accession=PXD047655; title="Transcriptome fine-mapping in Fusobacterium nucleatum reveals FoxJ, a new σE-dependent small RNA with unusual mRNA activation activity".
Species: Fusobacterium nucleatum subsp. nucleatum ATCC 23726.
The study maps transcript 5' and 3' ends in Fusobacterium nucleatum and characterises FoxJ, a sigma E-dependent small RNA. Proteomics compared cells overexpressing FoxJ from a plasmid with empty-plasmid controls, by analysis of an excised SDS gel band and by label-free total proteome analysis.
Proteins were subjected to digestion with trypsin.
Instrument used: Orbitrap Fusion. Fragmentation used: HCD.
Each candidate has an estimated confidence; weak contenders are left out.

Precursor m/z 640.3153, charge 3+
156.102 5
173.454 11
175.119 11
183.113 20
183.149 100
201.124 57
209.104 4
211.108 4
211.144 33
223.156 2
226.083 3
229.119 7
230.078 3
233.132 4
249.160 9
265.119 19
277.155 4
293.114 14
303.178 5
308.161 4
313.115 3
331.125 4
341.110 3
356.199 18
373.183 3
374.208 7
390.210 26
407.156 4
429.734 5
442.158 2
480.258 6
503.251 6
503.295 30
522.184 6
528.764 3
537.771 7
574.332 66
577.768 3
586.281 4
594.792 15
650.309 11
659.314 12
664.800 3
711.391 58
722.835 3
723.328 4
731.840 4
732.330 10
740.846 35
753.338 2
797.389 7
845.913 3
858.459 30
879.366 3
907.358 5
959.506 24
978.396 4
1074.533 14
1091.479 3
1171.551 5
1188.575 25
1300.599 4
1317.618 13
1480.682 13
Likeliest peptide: EVPIYENDTFHALSQR
Confidence in the match: 0.99
Lower-ranked matches: none
Modified residues: none; Molecular formula: C85H127N23O28; Theoretical neutral mass: 1917.9221 Da; Mass error: +1.0 ppm; Intensity explained: 91%; Backbone bonds with an ion: 14 of 15; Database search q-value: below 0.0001; From protein: phosphoribosylglycinamide formyltransferase 1 (purN, D5RFG8); Position in protein: 154-169; Organism: Fusobacterium nucleatum; Order taken from the database: E1-V2
Marked peaks:
  175.119 y1
  303.178 y2
  390.210 y3
  503.295 y4
  574.332 y5
  711.391 y6
  356.199 y6++
  858.459 y7
  429.734 y7++
  959.506 y8
  480.258 y8++
  1074.533 y9
  537.771 y9++
  1188.575 y10
  594.792 y10++
  1317.618 y11
  659.314 y11++
  1480.682 y12
  740.846 y12++
  797.389 y13++
  845.913 y14++
  229.119 b2
  373.183 y3-NH3
  528.764 y9-H2O++
  1171.551 y10-NH3
  586.281 y10-NH3++
  1300.599 y11-NH3
  650.309 y11-H2O++
  731.840 y12-H2O++
  732.330 y12-NH3++
  211.108 b2-H2O
  308.161 b3-H2O
  664.800 b11-NH3++
  201.124 a2
  183.149 internal-PI-CO
  209.104 internal-HA
  211.144 internal-PI
  230.078 internal-ND
  249.160 internal-IY-CO
  265.119 internal-YE-CO
  277.155 internal-IY
  293.114 internal-YE
  313.115 internal-NDT-H2O
  331.125 internal-NDT
  374.208 internal-PIY
  407.156 internal-YEN
  503.251 internal-PIYE
  522.184 internal-YEND